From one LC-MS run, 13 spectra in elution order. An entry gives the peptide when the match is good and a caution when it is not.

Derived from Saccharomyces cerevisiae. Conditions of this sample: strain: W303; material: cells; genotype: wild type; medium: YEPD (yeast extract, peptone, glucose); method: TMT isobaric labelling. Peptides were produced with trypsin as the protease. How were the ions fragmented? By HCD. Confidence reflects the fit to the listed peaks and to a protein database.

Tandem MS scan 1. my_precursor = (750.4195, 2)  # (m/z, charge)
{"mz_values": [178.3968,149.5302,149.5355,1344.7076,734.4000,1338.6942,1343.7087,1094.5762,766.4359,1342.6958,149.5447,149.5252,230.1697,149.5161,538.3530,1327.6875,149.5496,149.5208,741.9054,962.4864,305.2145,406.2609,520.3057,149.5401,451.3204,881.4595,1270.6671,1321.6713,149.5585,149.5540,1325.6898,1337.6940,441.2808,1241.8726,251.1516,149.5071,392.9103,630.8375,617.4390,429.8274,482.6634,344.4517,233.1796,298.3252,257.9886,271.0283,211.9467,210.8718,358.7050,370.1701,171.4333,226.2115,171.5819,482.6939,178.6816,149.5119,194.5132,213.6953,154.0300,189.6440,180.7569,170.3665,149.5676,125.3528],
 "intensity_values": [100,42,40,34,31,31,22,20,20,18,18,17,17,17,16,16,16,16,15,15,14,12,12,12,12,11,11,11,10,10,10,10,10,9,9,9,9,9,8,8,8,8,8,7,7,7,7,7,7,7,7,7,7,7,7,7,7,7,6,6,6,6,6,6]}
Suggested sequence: (+304.21)-TNVDNNSK(+304.21)
Certainty: 0.85
Formula: C50[13C]14H108N14[15N]4O22; Backbone bonds with an ion: 6 of 7
Ions assigned: 451.32 (y1) | 538.35 (y2) | 766.44 (y4) | 881.46 (y5) | 1094.58 (y7) | 406.26 (b1) | 520.31 (b2) | 734.40 (b4) | 962.49 (b6) | 741.91 (prec-NH3 2+) | 305.21 (cleaved tag)

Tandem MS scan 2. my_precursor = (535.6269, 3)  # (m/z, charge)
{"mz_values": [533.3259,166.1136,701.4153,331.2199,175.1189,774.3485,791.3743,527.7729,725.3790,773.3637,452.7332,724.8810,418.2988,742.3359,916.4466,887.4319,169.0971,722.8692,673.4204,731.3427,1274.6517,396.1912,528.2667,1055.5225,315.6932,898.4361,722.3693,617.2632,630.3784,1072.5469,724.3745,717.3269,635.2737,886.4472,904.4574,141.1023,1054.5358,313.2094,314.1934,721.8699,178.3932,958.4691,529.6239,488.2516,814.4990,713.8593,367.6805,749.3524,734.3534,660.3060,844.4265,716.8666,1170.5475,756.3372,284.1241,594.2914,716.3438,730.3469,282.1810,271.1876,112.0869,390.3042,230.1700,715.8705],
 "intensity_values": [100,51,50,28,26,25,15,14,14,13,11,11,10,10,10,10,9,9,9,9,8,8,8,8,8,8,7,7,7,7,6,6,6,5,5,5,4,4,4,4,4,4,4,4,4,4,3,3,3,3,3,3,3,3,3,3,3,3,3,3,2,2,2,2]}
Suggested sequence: (+304.21)-LDPALGGGSSDRR
Certainty: 0.99
Formula: C60[13C]7H114N20[15N]2O23; Backbone bonds with an ion: 8 of 12
Ions assigned: 175.12 (y1) | 331.22 (y2) | 166.11 (y2 2+) | 734.35 (y7) | 367.68 (y7 2+) | 791.37 (y8) | 396.19 (y8 2+) | 904.46 (y9) | 452.73 (y9 2+) | 488.25 (y10 2+) | 1072.55 (y11) | 594.29 (y12 2+) | 418.30 (b1) | 533.33 (b2) | 630.38 (b3) | 701.42 (b4) | 814.50 (b5) | 1274.65 (b11) | 313.21 (y2-H2O) | 314.19 (y2-NH3) | 660.31 (y6-NH3) | 716.34 (y7-H2O) | 717.33 (y7-NH3) | 773.36 (y8-H2O) | 774.35 (y8-NH3) | 886.45 (y9-H2O) | 887.43 (y9-NH3) | 958.47 (y10-NH3) | 1054.54 (y11-H2O) | 1055.52 (y11-NH3) | 527.77 (y11-H2O 2+) | 528.27 (y11-NH3 2+) | 1170.55 (y12-NH3) | 390.30 (a1) | 673.42 (a4) | 529.62 (prec-H2O 3+) | 141.10 (internal PA-CO) | 169.10 (internal PA) | 282.18 (internal PAL) | 284.12 (internal DPA) | 112.09 (immonium R-NH3)

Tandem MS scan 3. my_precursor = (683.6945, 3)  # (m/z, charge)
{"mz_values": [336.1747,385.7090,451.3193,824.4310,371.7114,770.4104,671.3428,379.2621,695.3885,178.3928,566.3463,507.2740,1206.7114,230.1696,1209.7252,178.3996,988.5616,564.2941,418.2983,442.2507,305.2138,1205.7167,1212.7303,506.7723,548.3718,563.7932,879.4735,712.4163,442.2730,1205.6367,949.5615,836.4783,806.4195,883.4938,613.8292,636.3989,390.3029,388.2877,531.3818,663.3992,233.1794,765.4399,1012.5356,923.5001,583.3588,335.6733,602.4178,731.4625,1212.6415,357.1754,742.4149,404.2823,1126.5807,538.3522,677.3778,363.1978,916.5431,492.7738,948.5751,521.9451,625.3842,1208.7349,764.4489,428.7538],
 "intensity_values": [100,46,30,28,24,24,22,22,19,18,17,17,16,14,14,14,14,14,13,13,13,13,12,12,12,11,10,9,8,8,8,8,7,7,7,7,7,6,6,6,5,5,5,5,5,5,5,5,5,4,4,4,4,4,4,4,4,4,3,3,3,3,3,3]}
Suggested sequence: (+304.21)-HNDVIENVEEDK(+304.21)
Certainty: 0.99
Formula: C75[13C]14H143N19[15N]4O31; Backbone bonds with an ion: 10 of 11
Ions assigned: 451.32 (y1) | 566.35 (y2) | 695.39 (y3) | 824.43 (y4) | 923.50 (y5) | 442.27 (b1) | 671.34 (b3) | 336.17 (b3 2+) | 770.41 (b4) | 385.71 (b4 2+) | 883.49 (b5) | 442.25 (b5 2+) | 1012.54 (b6) | 506.77 (b6 2+) | 1126.58 (b7) | 563.79 (b7 2+) | 677.38 (y3-H2O) | 806.42 (y4-H2O) | 742.41 (a4) | 357.18 (internal IEN) | 305.21 (cleaved tag) | 564.29 (b7 2+ M+1)

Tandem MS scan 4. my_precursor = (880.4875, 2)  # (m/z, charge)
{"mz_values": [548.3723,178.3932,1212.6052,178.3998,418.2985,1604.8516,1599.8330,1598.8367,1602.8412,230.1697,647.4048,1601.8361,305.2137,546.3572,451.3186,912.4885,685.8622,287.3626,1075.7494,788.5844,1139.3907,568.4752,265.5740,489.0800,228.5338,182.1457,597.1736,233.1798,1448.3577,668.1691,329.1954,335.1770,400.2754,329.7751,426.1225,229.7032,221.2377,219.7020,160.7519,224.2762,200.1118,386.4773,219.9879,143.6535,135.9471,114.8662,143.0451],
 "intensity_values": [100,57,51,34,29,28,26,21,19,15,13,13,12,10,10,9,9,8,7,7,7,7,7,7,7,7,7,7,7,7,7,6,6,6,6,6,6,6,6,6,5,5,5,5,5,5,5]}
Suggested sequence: (+304.21)-IQTTEGYDPK(+304.21)
Certainty: 0.60
Ions assigned: 451.32 (y1) | 548.37 (y2) | 418.30 (b1) | 546.36 (b2) | 647.40 (b3) | 1212.61 (b8) | 305.21 (cleaved tag)

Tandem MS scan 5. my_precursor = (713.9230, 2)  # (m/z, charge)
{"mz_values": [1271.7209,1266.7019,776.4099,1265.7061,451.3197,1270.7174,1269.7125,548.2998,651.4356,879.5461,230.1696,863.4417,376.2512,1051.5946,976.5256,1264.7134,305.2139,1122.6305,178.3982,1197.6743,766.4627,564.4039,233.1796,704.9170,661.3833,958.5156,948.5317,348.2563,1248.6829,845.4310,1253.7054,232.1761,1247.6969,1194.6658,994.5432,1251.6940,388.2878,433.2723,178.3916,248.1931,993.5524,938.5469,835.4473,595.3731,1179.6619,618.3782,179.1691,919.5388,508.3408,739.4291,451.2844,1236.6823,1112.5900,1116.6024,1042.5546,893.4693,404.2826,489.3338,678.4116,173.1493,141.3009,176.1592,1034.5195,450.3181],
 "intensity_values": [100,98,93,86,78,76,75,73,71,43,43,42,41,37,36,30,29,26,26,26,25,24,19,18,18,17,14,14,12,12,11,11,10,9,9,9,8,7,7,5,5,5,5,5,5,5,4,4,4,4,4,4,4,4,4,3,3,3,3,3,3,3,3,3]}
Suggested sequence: (+304.21)-AGDLDSLK(+304.21)
Certainty: 0.98
Formula: C50[13C]14H109N11[15N]4O20; Backbone bonds with an ion: 7 of 7
Ions assigned: 451.32 (y1) | 564.40 (y2) | 651.44 (y3) | 766.46 (y4) | 879.55 (y5) | 1051.59 (y7) | 376.25 (b1) | 433.27 (b2) | 548.30 (b3) | 661.38 (b4) | 776.41 (b5) | 863.44 (b6) | 976.53 (b7) | 845.43 (b6-H2O) | 958.52 (b7-H2O) | 348.26 (a1) | 835.45 (a6) | 948.53 (a7) | 704.92 (prec-H2O 2+) | 305.21 (cleaved tag)

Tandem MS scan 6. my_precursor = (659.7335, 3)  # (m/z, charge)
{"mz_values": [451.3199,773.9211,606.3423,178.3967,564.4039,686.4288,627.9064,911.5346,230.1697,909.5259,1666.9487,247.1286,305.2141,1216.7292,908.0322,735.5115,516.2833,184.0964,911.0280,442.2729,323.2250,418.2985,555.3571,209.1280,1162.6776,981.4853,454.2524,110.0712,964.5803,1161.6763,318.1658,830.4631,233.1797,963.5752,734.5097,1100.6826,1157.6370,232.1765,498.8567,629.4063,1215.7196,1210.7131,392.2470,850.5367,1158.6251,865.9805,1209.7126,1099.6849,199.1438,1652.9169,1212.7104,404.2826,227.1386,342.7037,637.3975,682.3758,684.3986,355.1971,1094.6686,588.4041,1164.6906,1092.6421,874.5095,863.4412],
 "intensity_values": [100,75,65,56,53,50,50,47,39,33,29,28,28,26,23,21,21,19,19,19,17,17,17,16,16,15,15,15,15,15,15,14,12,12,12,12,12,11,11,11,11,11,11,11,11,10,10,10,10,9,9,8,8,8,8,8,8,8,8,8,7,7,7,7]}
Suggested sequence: (+304.21)-SVDPYDLK(+304.21)K(+304.21)
Certainty: 0.40
Ions assigned: 451.32 (y1) | 498.86 (y3 2+) | 686.43 (y6 2+) | 392.25 (b1) | 606.34 (b3) | 981.49 (b6) | 305.21 (cleaved tag)

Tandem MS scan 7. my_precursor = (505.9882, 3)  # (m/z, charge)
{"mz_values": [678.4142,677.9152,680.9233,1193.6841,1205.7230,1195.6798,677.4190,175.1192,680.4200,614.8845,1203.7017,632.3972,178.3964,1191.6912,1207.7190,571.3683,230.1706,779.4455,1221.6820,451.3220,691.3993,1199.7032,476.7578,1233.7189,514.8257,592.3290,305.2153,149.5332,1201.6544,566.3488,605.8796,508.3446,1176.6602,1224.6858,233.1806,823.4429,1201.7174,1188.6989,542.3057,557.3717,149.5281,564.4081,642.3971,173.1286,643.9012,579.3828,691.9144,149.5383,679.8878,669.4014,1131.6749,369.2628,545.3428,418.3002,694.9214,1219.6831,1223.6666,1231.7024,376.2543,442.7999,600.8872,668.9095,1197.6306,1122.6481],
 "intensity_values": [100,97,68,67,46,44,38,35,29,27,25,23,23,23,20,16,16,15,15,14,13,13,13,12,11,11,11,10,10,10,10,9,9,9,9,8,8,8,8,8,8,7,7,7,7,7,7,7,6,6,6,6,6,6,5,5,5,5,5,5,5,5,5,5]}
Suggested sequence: (+304.21)-K(+304.21)FSGLSLR
Certainty: 0.90
Formula: C57[13C]14H120N14[15N]4O17; Backbone bonds with an ion: 7 of 7
Ions assigned: 175.12 (y1) | 545.34 (y5) | 779.45 (y7) | 369.26 (b1 2+) | 442.80 (b2 2+) | 514.83 (b4 2+) | 571.37 (b5 2+) | 614.88 (b6 2+) | 605.88 (b6-H2O 2+) | 305.22 (cleaved tag)

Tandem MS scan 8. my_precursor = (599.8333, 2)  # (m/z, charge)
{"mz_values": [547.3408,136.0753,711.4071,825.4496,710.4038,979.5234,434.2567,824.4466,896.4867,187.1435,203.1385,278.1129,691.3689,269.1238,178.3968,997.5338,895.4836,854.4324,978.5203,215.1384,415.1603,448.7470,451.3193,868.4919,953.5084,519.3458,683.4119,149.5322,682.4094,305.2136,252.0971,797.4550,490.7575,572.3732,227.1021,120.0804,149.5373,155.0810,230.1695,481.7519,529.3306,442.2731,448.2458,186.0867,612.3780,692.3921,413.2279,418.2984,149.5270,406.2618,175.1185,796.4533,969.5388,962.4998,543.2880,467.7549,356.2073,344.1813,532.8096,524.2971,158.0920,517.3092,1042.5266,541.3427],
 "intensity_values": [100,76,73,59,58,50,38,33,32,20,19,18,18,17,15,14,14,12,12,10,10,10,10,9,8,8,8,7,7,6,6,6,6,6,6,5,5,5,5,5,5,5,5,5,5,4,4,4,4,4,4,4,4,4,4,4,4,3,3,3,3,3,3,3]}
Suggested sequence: (+304.21)-ELYNATLA
Certainty: 0.70
Ions assigned: 203.14 (y2) | 434.26 (b1) | 547.34 (b2) | 710.40 (b3) | 824.45 (b4) | 895.48 (b5) | 529.33 (b2-H2O) | 692.39 (b3-H2O) | 978.52 (b6-H2O) | 406.26 (a1) | 519.35 (a2) | 682.41 (a3) | 796.45 (a4) | 158.09 (internal NA-CO) | 186.09 (internal NA) | 187.14 (internal TL-CO) | 215.14 (internal TL) | 278.11 (internal YN) | 136.08 (immonium Y) | 305.21 (cleaved tag)

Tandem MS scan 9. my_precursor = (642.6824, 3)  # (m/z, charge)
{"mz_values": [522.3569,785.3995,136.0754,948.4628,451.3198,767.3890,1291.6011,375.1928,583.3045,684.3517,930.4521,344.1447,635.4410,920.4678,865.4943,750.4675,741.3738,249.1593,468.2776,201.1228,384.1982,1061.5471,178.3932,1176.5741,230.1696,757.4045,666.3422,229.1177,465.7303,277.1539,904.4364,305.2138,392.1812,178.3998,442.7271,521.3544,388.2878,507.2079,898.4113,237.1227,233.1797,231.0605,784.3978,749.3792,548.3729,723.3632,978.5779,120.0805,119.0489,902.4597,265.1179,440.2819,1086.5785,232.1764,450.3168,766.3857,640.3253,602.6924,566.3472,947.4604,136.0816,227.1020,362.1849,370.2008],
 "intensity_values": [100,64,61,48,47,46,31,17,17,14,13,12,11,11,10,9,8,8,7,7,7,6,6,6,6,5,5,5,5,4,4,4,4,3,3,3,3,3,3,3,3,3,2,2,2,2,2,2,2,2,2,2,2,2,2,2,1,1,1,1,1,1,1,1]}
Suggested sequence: (+304.21)-YDTTYLDDIAK(+304.21)
Certainty: 0.99
Formula: C75[13C]14H138N14[15N]4O28; Backbone bonds with an ion: 10 of 10
Ions assigned: 451.32 (y1) | 522.36 (y2) | 635.44 (y3) | 750.47 (y4) | 865.49 (y5) | 978.58 (y6) | 468.28 (b1) | 583.30 (b2) | 684.35 (b3) | 785.40 (b4) | 948.46 (b5) | 1061.55 (b6) | 1176.57 (b7) | 1291.60 (b8) | 666.34 (b3-H2O) | 767.39 (b4-H2O) | 930.45 (b5-H2O) | 440.28 (a1) | 757.40 (a4) | 920.47 (a5) | 201.12 (internal LD-CO) | 229.12 (internal LD) | 231.06 (internal DD) | 237.12 (internal TY-CO) | 249.16 (internal YL-CO) | 265.12 (internal TY) | 277.15 (internal YL) | 344.14 (internal LDD) | 392.18 (internal YLD) | 507.21 (internal YLDD) | 136.08 (immonium Y) | 305.21 (cleaved tag)

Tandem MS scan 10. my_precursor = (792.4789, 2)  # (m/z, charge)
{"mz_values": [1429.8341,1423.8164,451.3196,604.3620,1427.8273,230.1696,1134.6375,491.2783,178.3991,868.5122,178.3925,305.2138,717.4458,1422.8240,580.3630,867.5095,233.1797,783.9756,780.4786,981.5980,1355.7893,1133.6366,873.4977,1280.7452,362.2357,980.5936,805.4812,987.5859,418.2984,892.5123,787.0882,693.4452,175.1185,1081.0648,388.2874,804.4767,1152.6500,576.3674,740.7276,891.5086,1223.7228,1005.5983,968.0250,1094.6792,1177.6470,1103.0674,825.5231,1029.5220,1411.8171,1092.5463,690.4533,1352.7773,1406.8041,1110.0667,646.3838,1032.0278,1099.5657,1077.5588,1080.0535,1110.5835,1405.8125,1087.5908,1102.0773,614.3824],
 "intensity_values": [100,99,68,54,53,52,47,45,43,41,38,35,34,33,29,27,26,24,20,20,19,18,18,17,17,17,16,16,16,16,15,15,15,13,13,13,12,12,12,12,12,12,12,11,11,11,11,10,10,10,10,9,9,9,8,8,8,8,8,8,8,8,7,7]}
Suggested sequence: (+304.21)-GELLSSLEK(+304.21)
Certainty: 0.99
Formula: C58[13C]14H124N12[15N]4O22; Backbone bonds with an ion: 8 of 8
Ions assigned: 451.32 (y1) | 580.36 (y2) | 693.45 (y3) | 780.48 (y4) | 867.51 (y5) | 980.59 (y6) | 362.24 (b1) | 491.28 (b2) | 604.36 (b3) | 717.45 (b4) | 804.48 (b5) | 891.51 (b6) | 1133.64 (b8) | 873.50 (b6-H2O) | 576.37 (a3) | 305.21 (cleaved tag) | 981.60 (y6 M+1)

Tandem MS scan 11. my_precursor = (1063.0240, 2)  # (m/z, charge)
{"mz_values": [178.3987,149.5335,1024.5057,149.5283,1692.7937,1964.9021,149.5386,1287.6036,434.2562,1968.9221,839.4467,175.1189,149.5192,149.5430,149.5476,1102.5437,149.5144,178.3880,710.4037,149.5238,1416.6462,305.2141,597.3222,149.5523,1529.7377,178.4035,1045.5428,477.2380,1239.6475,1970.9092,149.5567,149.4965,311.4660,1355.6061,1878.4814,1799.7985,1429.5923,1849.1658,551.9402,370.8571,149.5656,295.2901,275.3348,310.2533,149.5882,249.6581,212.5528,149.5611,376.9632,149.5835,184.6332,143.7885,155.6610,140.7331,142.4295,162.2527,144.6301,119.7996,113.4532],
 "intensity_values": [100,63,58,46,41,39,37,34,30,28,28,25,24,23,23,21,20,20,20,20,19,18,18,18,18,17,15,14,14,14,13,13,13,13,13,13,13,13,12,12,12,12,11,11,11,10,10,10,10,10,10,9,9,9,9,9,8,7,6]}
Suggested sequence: (+304.21)-EYLEFDATFVESNTR
Certainty: 0.85
Formula: C89[13C]7H142N20[15N]2O32; Backbone bonds with an ion: 7 of 14
Ions assigned: 175.12 (y1) | 477.24 (y4) | 1024.51 (y9) | 434.26 (b1) | 597.32 (b2) | 710.40 (b3) | 839.45 (b4) | 305.21 (cleaved tag)

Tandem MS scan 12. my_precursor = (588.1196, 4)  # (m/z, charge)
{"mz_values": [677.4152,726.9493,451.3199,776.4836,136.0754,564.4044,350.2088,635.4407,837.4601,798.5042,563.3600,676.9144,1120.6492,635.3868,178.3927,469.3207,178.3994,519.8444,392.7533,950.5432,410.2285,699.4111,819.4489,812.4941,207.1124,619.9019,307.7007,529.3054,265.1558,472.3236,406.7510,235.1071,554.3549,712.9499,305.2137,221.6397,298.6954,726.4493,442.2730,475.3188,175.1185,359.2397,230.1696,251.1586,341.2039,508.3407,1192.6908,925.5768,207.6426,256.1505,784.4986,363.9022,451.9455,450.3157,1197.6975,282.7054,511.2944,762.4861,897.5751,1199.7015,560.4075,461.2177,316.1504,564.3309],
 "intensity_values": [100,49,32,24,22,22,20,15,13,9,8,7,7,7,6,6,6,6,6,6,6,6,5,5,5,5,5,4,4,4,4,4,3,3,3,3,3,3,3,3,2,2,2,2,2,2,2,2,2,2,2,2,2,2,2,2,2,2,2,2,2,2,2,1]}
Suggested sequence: (+304.21)-K(+304.21)TVTSLDVVYALK(+304.21)
Certainty: 0.99
Formula: C90[13C]21H188N18[15N]6O29; Backbone bonds with an ion: 10 of 12
Ions assigned: 451.32 (y1) | 564.40 (y2) | 282.71 (y2 2+) | 635.44 (y3) | 798.50 (y4) | 897.58 (y5) | 469.32 (b3 2+) | 519.84 (b4 2+) | 563.36 (b5 2+) | 619.90 (b6 2+) | 677.42 (b7 2+) | 726.95 (b8 2+) | 776.48 (b9 2+) | 554.35 (b5-H2O 2+) | 207.11 (internal YA-CO) | 235.11 (internal YA) | 316.15 (internal SLD) | 136.08 (immonium Y) | 305.21 (cleaved tag)

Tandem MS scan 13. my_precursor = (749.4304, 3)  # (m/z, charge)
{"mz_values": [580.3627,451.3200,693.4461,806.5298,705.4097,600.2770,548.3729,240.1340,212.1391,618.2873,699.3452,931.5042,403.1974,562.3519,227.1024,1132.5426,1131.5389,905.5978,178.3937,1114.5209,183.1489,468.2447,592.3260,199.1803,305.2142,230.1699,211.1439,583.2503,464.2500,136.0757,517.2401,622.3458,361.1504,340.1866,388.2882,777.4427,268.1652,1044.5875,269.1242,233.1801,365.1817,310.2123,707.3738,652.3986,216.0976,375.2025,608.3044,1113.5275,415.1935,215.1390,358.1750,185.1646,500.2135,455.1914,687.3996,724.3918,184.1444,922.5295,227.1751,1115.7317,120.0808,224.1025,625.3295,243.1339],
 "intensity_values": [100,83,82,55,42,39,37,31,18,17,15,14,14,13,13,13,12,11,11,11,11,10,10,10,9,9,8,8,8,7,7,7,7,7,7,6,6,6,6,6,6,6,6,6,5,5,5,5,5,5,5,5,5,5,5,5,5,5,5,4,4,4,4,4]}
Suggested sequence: (+304.21)-DATIPELQALLNDPK(+304.21)
Certainty: 0.75
Ions assigned: 451.32 (y1) | 548.37 (y2) | 777.44 (y4) | 592.33 (b3) | 705.41 (b4) | 931.50 (b6) | 1044.59 (b7) | 687.40 (b4-H2O) | 340.19 (internal IPE) | 468.24 (internal PELQ) | 305.21 (cleaved tag)